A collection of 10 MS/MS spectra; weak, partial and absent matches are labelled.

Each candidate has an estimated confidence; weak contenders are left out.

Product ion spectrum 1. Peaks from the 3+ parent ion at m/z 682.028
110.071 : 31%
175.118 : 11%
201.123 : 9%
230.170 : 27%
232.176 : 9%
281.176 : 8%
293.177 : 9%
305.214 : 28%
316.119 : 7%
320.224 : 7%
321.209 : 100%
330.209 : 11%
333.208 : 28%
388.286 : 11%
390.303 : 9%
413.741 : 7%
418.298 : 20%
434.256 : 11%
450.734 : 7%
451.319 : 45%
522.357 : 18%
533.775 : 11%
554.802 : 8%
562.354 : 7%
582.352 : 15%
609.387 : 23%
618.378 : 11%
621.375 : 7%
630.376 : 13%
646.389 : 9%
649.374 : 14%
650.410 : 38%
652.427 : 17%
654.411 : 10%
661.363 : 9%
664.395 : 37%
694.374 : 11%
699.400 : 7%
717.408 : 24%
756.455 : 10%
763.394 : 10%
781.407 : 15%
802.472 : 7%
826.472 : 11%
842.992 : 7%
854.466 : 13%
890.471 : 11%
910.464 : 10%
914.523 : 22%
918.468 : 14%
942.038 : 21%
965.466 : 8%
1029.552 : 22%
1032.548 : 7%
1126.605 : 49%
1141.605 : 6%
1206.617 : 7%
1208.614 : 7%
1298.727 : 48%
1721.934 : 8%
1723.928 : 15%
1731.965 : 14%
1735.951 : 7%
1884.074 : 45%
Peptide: [TMTpro]-IM[Oxidation]ESHPN[Deamidated]GTFSAK[TMTpro] - very likely
PTMs: a TMTpro tag on the N-terminus, oxidation on M2, deamidation on N7 and a TMTpro tag on K13
Peaks accounted for:
| m/z | ion |
|---|---|
| 1126.605 | y8 |
| 451.319 | y1 |
| 110.071 | immonium H |
| 305.214 | cleaved tag |
| 717.408 | b4-CH4SO |
| 609.387 | y3 |
| 1029.552 | y7 |
| 914.523 | y6 |
| 418.298 | b1 |
| 522.357 | y2 |
| 781.407 | b4 |
| 918.468 | b5 |
| 854.466 | b5-CH4SO |
| 630.376 | b3-CH4SO |
| 890.471 | a5 |
| 694.374 | b3 |
| 756.455 | y4 |
| 763.394 | b4-H2O |
| 390.303 | a1 |
| 554.802 | y8-H2O 2+ |
| 450.734 | b5-H2O 2+ |

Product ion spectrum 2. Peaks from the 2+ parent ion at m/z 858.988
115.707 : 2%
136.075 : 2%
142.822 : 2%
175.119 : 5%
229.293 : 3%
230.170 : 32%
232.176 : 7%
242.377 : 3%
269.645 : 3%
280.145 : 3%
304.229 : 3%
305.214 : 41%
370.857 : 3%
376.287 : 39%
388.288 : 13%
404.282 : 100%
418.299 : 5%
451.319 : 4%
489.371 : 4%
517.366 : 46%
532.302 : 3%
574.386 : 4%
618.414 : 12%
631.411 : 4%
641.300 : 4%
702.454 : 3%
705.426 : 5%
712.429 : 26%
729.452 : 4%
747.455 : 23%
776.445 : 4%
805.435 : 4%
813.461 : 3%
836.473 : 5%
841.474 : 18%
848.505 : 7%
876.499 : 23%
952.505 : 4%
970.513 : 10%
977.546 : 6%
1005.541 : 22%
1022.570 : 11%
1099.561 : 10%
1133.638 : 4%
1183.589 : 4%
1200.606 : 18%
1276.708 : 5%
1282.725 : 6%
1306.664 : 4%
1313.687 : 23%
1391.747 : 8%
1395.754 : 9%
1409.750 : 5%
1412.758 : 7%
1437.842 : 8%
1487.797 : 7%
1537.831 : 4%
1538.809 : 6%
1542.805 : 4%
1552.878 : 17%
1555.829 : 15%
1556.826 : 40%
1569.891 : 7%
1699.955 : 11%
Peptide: [TMTpro]-VITEEEK[TMTpro]NF - near certain
PTMs: a TMTpro tag on the N-terminus and a TMTpro tag on K7; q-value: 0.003
Peaks accounted for:
| m/z | ion |
|---|---|
| 404.282 | b1 |
| 517.366 | b2 |
| 305.214 | cleaved tag |
| 376.287 | a1 |
| 712.429 | y3 |
| 1313.687 | y8 |
| 876.499 | b5 |
| 747.455 | b4 |
| 1005.541 | b6 |
| 841.474 | y4 |
| 1200.606 | y7 |
| 618.414 | b3 |
| 970.513 | y5 |
| 1099.561 | y6 |
| 1437.842 | b7 |
| 848.505 | a5 |
| 977.546 | a6 |
| 805.435 | EEK[TMTpro]N internal |
| 776.445 | b8 2+ |
| 729.452 | b4-H2O |
| 952.505 | y5-H2O |
| 489.371 | a2 |

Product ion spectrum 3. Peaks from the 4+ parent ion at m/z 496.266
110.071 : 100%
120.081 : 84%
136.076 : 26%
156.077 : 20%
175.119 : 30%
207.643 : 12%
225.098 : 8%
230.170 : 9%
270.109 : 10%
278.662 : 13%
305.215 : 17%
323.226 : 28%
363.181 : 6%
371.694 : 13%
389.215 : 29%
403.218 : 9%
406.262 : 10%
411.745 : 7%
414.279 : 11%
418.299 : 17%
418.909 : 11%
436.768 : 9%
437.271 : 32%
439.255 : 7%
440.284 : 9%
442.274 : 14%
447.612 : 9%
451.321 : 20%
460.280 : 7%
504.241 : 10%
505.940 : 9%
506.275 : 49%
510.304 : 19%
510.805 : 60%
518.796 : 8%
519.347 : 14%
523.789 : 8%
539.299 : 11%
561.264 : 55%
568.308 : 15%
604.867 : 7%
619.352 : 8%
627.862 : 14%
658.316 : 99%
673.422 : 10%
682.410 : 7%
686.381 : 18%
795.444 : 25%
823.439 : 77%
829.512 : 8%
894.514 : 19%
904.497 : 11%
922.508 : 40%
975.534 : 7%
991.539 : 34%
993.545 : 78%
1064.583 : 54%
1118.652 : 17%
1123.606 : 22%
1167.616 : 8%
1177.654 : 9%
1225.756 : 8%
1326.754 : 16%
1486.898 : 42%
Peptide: [TMTpro]-HLDH[Oxidation]VAALFPGDVDR - long shot; alternatively [TMTpro]-H[Oxidation]LDHVAALFPGDVDR - long shot
Localization is not certain.
Peaks accounted for, taking the likeliest candidate:
| m/z | ion |
|---|---|
| 110.071 | immonium H |
| 658.316 | y6 |
| 120.081 | immonium F |
| 993.545 | b6 |
| 823.439 | b4 |
| 561.264 | y5 |
| 1064.583 | b7 |
| 922.508 | b5 |
| 175.119 | y1 |
| 389.215 | y3 |
| 795.444 | a4 |
| 894.514 | a5 |
| 305.215 | cleaved tag |
| 442.274 | b1 |
| 904.497 | b5-H2O |
| 414.279 | a1 |
| 504.241 | y4 |
| 270.109 | PGD internal |
| 403.218 | b4-H2O 2+ |
| 523.789 | b7-H2O 2+ |
| 975.534 | b6-H2O |

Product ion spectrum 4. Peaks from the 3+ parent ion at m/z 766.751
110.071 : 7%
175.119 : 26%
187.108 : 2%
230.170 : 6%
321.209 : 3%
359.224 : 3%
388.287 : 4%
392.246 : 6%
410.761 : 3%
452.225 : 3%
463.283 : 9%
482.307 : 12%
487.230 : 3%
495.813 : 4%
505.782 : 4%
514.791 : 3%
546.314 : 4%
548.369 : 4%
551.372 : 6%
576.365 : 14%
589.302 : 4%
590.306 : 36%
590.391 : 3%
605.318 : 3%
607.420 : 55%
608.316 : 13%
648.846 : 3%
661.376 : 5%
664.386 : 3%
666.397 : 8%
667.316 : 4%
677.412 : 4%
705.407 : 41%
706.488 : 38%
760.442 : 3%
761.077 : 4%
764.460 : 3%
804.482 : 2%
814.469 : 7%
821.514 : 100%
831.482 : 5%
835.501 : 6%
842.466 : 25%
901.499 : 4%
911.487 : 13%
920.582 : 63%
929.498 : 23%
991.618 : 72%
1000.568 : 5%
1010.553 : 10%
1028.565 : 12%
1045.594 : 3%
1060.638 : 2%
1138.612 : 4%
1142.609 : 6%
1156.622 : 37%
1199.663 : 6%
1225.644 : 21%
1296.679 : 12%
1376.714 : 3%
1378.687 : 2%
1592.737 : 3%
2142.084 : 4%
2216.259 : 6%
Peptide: [+304.2071]-SALEHSVQC[+47.9847]AVDVK[+304.2071]R - toss-up
Peaks accounted for:
| m/z | ion |
|---|---|
| 821.514 | y4 |
| 991.618 | y6 |
| 920.582 | y5 |
| 607.420 | y2 |
| 705.407 | b4 |
| 706.488 | y3 |
| 1156.622 | b8 |
| 175.119 | y1 |
| 842.466 | b5 |
| 929.498 | b6 |
| 576.365 | b3 |
| 911.487 | b6-H2O |
| 1028.565 | b7 |
| 1010.553 | b7-H2O |
| 463.283 | b2 |
| 814.469 | a5 |
| 110.071 | immonium H |
| 392.246 | b1 |
| 1142.609 | y7 |
| 1000.568 | a7 |
| 505.782 | b7-H2O 2+ |
| 901.499 | a6 |
| 761.077 | prec-NH3 3+ |
| 677.412 | a4 |
| 548.369 | a3 |
| 1138.612 | b8-H2O |
| 514.791 | b7 2+ |
| 1592.737 | b12 |
| 590.391 | y2-NH3 |
| 452.225 | HSVQ internal |
| 187.108 | SV internal |
| 804.482 | y4-NH3 |

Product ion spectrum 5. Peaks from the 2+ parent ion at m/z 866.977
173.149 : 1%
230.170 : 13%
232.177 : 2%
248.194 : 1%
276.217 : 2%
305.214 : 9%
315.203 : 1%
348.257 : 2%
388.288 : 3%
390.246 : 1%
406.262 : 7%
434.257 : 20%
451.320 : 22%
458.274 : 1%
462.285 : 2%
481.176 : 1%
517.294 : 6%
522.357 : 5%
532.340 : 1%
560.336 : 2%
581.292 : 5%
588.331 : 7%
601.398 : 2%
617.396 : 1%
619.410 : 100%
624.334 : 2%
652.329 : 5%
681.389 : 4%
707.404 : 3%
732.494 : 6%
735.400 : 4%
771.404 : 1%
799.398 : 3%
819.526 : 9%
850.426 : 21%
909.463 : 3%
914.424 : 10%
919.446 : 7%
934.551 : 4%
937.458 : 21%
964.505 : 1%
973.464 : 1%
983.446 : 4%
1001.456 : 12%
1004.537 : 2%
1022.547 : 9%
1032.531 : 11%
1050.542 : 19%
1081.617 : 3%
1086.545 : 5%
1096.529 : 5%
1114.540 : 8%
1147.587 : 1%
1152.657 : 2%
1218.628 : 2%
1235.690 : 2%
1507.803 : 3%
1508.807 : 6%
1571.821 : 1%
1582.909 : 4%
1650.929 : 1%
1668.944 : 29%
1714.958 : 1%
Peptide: [TMTpro]-EM[Oxidation]AFDSIPAK[TMTpro] - near certain
PTMs: a TMTpro tag on the N-terminus, oxidation on M2 and a TMTpro tag on K10; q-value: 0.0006
Peaks accounted for:
| m/z | ion |
|---|---|
| 619.410 | y3 |
| 451.320 | y1 |
| 937.458 | b6-CH4SO |
| 850.426 | b5-CH4SO |
| 434.257 | b1 |
| 1050.542 | b7-CH4SO |
| 1001.456 | b6 |
| 914.424 | b5 |
| 305.214 | cleaved tag |
| 819.526 | y5 |
| 1114.540 | b7 |
| 588.331 | b3-CH4SO |
| 406.262 | a1 |
| 732.494 | y4 |
| 517.294 | b2-CH4SO |
| 1096.529 | b7-H2O |
| 522.357 | y2 |
| 581.292 | b2 |
| 652.329 | b3 |
| 1086.545 | a7 |
| 735.400 | b4-CH4SO |
| 934.551 | y6 |
| 983.446 | b6-H2O |
| 1081.617 | y7 |
| 799.398 | b4 |
| 1218.628 | b9-CH4SO |
| 1152.657 | y8 |
| 624.334 | a3 |
| 1235.690 | y9-CH4SO |
| 601.398 | y3-H2O |
| 771.404 | a4 |
| 973.464 | a6 |
| 1147.587 | b8-CH4SO |
| 481.176 | M[Oxidation]AFD internal |

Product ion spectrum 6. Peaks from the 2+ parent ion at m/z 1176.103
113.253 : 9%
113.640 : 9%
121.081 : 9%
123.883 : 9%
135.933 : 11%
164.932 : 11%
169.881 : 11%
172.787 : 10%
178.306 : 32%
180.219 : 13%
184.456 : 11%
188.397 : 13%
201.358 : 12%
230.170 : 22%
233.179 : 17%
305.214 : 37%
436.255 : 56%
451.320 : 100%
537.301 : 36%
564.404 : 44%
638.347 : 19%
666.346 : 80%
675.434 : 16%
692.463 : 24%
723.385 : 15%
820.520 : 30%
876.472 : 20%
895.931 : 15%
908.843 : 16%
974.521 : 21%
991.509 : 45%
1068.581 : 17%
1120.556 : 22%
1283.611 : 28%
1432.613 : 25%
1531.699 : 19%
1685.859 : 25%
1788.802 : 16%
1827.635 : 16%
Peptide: [+304.2071]-MTEPIDEYC[+45.9877]VQQLK[+304.2071] - very likely
Peaks accounted for:
| m/z | ion |
|---|---|
| 451.320 | y1 |
| 666.346 | b3 |
| 436.255 | b1 |
| 991.509 | b6 |
| 564.404 | y2 |
| 305.214 | cleaved tag |
| 537.301 | b2 |
| 820.520 | y4 |
| 1283.611 | b8 |
| 1432.613 | b9 |
| 1685.859 | y11 |
| 692.463 | y3 |
| 1120.556 | b7 |
| 638.347 | a3 |
| 1068.581 | y6 |
| 675.434 | y3-NH3 |

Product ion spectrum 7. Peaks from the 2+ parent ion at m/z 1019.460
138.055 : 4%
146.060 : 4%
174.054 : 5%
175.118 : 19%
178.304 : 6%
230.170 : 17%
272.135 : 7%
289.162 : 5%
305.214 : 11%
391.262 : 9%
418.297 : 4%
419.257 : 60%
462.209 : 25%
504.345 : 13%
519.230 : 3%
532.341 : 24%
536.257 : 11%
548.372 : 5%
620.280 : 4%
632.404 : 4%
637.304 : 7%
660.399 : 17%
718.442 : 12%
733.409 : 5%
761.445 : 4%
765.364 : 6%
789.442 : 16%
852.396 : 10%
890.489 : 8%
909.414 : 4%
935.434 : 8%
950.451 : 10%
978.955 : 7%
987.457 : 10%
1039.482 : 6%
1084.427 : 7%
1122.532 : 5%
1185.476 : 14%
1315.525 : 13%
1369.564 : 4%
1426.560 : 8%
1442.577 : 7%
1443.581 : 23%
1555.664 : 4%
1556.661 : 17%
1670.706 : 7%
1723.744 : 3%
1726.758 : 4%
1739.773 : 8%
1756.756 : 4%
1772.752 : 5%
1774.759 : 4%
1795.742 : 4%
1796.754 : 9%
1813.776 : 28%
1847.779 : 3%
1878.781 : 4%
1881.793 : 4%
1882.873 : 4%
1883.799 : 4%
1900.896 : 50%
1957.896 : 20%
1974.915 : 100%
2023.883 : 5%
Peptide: [+304.2071]-NIQETC[+45.9877]M[+15.9949]SQTGW[+3.9949]NR - toss-up
Peaks accounted for:
| m/z | ion |
|---|---|
| 419.257 | b1 |
| 462.209 | y3-NH3 |
| 532.341 | b2 |
| 175.118 | y1 |
| 660.399 | b3 |
| 789.442 | b4 |
| 1185.476 | y10-CH4SO |
| 504.345 | a2 |
| 305.214 | cleaved tag |
| 536.257 | y4 |
| 852.396 | y7 |
| 987.457 | prec-CH4SO 2+ |
| 391.262 | a1 |
| 890.489 | b5 |
| 935.434 | y8-CH4SO |
| 637.304 | y5 |
| 1442.577 | y12-CH4SO |
| 272.135 | y2-NH3 |
| 1084.427 | y9-CH4SO |
| 765.364 | y6 |
| 1039.482 | b6 |
| 289.162 | y2 |
| 1555.664 | y13-CH4SO |
| 632.404 | a3 |
| 761.445 | a4 |
| 620.280 | y5-NH3 |
| 519.230 | y4-NH3 |

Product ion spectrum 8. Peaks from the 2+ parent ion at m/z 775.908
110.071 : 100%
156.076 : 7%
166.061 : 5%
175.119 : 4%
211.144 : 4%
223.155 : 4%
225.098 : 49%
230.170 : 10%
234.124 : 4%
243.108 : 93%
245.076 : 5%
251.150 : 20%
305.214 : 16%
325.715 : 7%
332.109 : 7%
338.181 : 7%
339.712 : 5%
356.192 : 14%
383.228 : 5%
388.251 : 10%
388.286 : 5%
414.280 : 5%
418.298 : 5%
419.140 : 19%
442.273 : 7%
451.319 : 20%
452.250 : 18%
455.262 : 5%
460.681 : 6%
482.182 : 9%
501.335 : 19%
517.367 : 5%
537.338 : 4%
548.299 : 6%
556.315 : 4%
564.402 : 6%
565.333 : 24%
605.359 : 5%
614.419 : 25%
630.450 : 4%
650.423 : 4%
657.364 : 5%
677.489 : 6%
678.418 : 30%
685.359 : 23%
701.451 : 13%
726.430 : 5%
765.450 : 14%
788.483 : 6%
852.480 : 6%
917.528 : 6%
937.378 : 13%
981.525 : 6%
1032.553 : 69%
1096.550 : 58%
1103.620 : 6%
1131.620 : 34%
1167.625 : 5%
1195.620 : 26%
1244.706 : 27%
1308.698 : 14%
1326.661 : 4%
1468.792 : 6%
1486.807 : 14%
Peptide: [TMTpro]-M[Oxidation]LISSEDVLHS - near certain
PTMs: a TMTpro tag on the N-terminus and oxidation on M1; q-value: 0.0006
Peaks accounted for:
| m/z | ion |
|---|---|
| 110.071 | immonium H |
| 243.108 | y2 |
| 1032.553 | b7-CH4SO |
| 1096.550 | b7 |
| 225.098 | y2-H2O |
| 1131.620 | b8-CH4SO |
| 678.418 | b3 |
| 1244.706 | b9-CH4SO |
| 1195.620 | b8 |
| 614.419 | b3-CH4SO |
| 565.333 | b2 |
| 251.150 | LH internal |
| 419.140 | SSED internal |
| 501.335 | b2-CH4SO |
| 452.250 | b1 |
| 305.214 | cleaved tag |
| 1308.698 | b9 |
| 356.192 | y3 |
| 765.450 | b4 |
| 701.451 | b4-CH4SO |
| 338.181 | y3-H2O |
| 332.109 | SED internal |
| 917.528 | b6-CH4SO |
| 852.480 | b5 |
| 788.483 | b5-CH4SO |
| 981.525 | b6 |
| 245.076 | ED internal |
| 455.262 | y4 |
| 1167.625 | a8 |
| 223.155 | LH-CO internal |
| 650.423 | a3 |
| 537.338 | a2 |

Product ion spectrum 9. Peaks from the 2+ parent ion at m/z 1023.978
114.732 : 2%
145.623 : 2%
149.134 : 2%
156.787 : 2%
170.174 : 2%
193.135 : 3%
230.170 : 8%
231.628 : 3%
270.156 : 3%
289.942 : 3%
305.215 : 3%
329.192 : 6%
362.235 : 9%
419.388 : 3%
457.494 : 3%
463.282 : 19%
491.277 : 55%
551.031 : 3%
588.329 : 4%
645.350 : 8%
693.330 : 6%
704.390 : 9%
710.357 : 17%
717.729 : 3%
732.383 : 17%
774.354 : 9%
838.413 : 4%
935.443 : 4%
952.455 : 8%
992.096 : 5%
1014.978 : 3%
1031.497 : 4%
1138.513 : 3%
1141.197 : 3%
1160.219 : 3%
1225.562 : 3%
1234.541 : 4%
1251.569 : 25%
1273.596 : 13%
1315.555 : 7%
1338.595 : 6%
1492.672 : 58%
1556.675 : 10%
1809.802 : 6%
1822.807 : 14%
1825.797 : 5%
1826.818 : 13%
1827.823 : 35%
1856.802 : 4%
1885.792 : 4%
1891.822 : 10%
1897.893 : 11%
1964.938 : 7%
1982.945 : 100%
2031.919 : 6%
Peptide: [TMTpro]-GEPGSP[Oxidation]GENGAP[Oxidation]GQM[Oxidation]GPR - long shot
Peaks accounted for:
| m/z | ion |
|---|---|
| 1492.672 | y16-CH4SO |
| 491.277 | b2 |
| 1251.569 | y13-CH4SO |
| 463.282 | a2 |
| 710.357 | y7-CH4SO |
| 732.383 | b5 |
| 1273.596 | b11 |
| 1556.675 | y16 |
| 362.235 | b1 |
| 774.354 | y7 |
| 704.390 | a5 |
| 645.350 | b4 |
| 952.455 | y10-CH4SO |
| 1315.555 | y13 |
| 329.192 | y3 |
| 1338.595 | y14-CH4SO |
| 1031.497 | b8 |
| 838.413 | y9-CH4SO |
| 588.329 | b3 |
| 1138.513 | y12-CH4SO |
| 305.215 | cleaved tag |
| 1014.978 | prec-H2O 2+ |

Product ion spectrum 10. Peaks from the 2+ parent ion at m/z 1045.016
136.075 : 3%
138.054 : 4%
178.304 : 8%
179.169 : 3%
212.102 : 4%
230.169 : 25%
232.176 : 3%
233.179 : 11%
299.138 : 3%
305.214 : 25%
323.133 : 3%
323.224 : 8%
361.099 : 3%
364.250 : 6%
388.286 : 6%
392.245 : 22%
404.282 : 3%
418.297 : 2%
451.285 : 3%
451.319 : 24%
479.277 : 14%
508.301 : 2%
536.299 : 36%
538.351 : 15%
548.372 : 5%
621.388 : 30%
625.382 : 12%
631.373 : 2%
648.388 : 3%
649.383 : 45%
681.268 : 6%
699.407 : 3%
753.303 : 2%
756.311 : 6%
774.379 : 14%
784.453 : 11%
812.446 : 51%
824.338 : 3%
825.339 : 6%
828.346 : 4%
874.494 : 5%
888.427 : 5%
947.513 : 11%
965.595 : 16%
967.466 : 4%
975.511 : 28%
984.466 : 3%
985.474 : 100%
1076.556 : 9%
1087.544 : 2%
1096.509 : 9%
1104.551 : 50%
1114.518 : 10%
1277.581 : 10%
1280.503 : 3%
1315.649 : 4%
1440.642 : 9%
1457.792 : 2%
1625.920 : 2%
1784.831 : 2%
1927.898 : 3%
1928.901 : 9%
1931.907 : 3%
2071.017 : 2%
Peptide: [+304.2071]-SSGIYYEPNC[+45.9877]SSK[+304.2071] - very likely
Peaks accounted for:
| m/z | ion |
|---|---|
| 985.474 | y6 |
| 812.446 | b5 |
| 1104.551 | b7 |
| 649.383 | b4 |
| 536.299 | b3 |
| 621.388 | a4 |
| 975.511 | b6 |
| 305.214 | cleaved tag |
| 451.319 | y1 |
| 392.245 | b1 |
| 538.351 | y2 |
| 479.277 | b2 |
| 774.379 | y4 |
| 625.382 | y3 |
| 784.453 | a5 |
| 947.513 | a6 |
| 1114.518 | y7 |
| 1277.581 | y8 |
| 1096.509 | y7-H2O |
| 1440.642 | y9 |
| 1076.556 | a7 |
| 364.250 | a1 |
| 888.427 | y5 |
| 1315.649 | b9 |
| 967.466 | y6-H2O |
| 212.102 | PN internal |
| 136.075 | immonium Y |
| 361.099 | PNC[+45.9877] internal |
| 451.285 | a2 |
| 508.301 | a3 |
| 631.373 | b4-H2O |

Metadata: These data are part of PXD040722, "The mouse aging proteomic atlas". The sample was sourced from Mus musculus. Protease: trypsin. The mass spectrometer used for acquisition was Orbitrap Fusion Lumos.